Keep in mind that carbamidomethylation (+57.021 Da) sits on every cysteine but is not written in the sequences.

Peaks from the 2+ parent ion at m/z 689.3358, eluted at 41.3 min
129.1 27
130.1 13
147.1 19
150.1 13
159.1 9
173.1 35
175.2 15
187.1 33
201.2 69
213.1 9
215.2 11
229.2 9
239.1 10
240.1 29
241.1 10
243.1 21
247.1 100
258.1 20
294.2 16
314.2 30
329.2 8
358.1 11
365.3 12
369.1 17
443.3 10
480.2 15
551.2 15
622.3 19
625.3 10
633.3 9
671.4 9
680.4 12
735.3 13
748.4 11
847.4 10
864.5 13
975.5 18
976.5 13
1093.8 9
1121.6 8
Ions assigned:
| m/z | ion |
|---|---|
| 147.1 | y1 +K |
| 294.2 | y2 +F |
| 365.3 | y3 +A |
| 480.2 | y4 +D |
| 551.2 | y5 +A |
| 622.3 | y6 +A |
| 735.3 | y7 +L |
| 864.5 | y8 +E |
| 1121.6 | y10 +EQ |
| 129.1 | y1-18 |
| 975.5 | y9-17 |
| 239.1 | b2-18 |
| 240.1 | b2-17 |
| 369.1 | b3-17 |
| 625.3 | b5-18 |
| 229.2 | a2 |
| 358.1 | a3 |
| 680.4 | p-18^2 |
| 976.5 | y9-17 M+1 |
Best candidate: QQEQELAADAFK
Conf.: 0.99
Next best: none found
Elemental formula: C59H92N16O22; Precursor error: -0.1 ppm; Order not fixed by the main ion series: E3-Q4

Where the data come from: Source species: Homo sapiens. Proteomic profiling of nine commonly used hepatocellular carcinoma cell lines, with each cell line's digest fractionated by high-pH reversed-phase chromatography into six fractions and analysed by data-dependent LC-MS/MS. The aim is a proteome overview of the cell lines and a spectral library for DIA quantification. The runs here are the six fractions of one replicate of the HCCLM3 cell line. Sample conditions: run type: fraction series; strain: HCCLM3; material: cultured cells; health: hepatocellular carcinoma; medium: DMEM with 10% fetal bovine serum; extract: whole-cell lysate tryptic peptides, high-pH reversed-phase fractionated; fraction: 1. Digested with trypsin. Precursors were fragmented using HCD; instrument: Q Exactive HF. Fragment m/z values are accurate only to about 0.5.